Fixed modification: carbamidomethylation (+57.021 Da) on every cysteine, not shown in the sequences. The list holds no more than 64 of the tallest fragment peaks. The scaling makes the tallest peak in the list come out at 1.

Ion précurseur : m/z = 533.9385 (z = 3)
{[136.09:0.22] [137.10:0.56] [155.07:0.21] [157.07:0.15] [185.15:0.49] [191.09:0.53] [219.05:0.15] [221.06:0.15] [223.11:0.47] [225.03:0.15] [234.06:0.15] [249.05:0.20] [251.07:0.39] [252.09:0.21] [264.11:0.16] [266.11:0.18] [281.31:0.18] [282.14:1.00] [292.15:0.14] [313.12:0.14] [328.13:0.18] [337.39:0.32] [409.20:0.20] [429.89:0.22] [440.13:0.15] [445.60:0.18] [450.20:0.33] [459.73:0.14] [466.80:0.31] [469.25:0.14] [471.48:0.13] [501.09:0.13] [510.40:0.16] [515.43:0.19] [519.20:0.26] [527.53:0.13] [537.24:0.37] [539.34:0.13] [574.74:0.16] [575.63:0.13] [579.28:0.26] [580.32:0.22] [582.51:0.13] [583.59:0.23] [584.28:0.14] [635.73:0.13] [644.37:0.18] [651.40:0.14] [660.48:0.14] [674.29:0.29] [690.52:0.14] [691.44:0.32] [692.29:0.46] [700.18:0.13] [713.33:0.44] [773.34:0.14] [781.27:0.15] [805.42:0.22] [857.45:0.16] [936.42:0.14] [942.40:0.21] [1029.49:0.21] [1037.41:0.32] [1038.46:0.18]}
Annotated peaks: 185.15 = y1 +R[+10.0083]; 313.12 = y2 +Q; 157.07 = y2++; 450.20 = y3 +H; 579.28 = y4 +E; 692.29 = y5 +I; 805.42 = y6 +L; 942.40 = y7 +H; 1029.49 = y8 +S; 515.43 = y8++; 584.28 = y9++ +H; 691.44 = y11++ +SQ; 219.05 = b2 +AF; 644.37 = b11++; 674.29 = y5-H2O; 191.09 = a2
Match: AFSQHSHLIEHQR[+10.0083] (prob. 0.99)
Modified residues: a heavy SILAC label on R13
Precursor mass error: -0.3 ppm
Explained intensity: 29%
Protein match: Zinc finger and SCAN domain-containing protein 12 (ZSCAN12, O43309)
Location: 282-294
Organism: Homo sapiens
Neutral mass: 1598.794 Da

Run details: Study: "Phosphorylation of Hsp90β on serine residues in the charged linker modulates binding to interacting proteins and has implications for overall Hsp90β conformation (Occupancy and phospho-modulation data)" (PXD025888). This sample is of Homo sapiens origin. The instrument was Orbitrap Fusion. The fragment scans are low resolution (about ±0.5 m/z).